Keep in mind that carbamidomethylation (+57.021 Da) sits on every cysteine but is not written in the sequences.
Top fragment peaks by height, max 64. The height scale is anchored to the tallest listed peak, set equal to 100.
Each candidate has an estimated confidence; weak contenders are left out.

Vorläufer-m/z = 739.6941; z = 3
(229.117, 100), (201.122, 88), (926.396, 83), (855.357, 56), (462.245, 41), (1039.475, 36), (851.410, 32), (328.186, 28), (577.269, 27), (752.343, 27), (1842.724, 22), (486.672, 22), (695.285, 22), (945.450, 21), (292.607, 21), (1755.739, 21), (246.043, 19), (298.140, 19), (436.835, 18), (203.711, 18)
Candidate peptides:
  DLVPAEPLDEVLADYDTWR	very likely
Mods: none; Molecular formula: C100H149N23O34; Calculated mass: 2216.0637 Da; Cleavages seen: 7 of 18; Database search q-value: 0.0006; Protein: Fatty acid synthase (MSMEI_4637, I7GCU8); Location: 1635-1653; Taxon: Mycolicibacterium smegmatis; Observed mass: 2216.060 Da
Fragment assignments:
(229.117, 100) (b2), (201.122, 88) (a2), (926.396, 83) (y7), (855.357, 56) (y6), (462.245, 41) (y3), (1039.475, 36) (y8), (851.410, 32) (?), (328.186, 28) (b3), (577.269, 27) (y4), (752.343, 27) (?), (1842.724, 22) (?), (486.672, 22) (?), (695.285, 22) (?), (945.450, 21) (y16^2+), (292.607, 21) (?), (1755.739, 21) (?), (246.043, 19) (?), (298.140, 19) (int PAE), (436.835, 18) (?), (203.711, 18) (?)

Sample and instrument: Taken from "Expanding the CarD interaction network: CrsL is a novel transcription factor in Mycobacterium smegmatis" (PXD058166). The sample analysed here came from Mycolicibacterium smegmatis. Recorded for this sample: material: cells; genotype: CarD-FLAG; treatment: anhydrotetracycline induction; dose: 1 ng/mL anhydrotetracycline; time: exponential phase (6 h); medium: Middlebrook 7H9 with 0.2% glycerol and 0.05% Tween 80; extract: anti-FLAG immunoprecipitation eluate. Digest: trypsin. Instrument = Orbitrap Fusion Lumos; fragmentation = HCD.